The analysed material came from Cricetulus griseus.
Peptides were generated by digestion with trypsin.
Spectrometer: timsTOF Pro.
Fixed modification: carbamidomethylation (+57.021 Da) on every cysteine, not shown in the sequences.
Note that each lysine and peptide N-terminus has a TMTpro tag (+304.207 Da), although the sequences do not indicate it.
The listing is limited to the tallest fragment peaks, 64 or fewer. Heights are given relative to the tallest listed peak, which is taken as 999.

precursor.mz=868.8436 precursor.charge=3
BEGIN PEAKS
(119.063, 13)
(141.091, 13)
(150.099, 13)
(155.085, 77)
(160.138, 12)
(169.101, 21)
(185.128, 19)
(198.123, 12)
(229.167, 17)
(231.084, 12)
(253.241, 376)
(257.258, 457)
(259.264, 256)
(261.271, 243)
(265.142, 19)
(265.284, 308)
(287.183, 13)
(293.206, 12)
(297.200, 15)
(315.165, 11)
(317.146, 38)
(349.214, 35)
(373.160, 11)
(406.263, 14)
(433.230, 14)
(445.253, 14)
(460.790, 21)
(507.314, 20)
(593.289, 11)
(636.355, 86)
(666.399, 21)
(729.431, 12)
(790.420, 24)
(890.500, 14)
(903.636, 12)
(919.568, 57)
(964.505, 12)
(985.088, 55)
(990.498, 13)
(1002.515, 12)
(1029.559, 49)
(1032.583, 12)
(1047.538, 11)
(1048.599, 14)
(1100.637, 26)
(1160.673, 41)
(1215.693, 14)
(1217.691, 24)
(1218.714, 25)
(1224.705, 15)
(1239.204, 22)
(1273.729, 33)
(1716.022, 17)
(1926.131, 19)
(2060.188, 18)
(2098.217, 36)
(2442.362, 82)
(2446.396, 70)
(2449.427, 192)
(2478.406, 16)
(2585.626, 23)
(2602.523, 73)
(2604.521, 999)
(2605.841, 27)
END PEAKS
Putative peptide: TTEPGVTGLILAVEGPASKR - 90%
Mods: only the fixed ones; Calculated monoisotopic mass: 2603.5143 Da; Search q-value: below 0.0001
Assignments: [(919.568, "y6"), (1048.599, "y7"), (1218.714, "y9"), (666.399, "y10^2"), (1716.022, "y14"), (985.088, "y17^2"), (2098.217, "y18"), (406.263, "b1"), (507.314, "b2"), (636.355, "b3"), (790.420, "b5"), (1273.729, "b10"), (1215.693, "b19^2"), (1029.559, "b8-18"), (2604.521, "precursor")]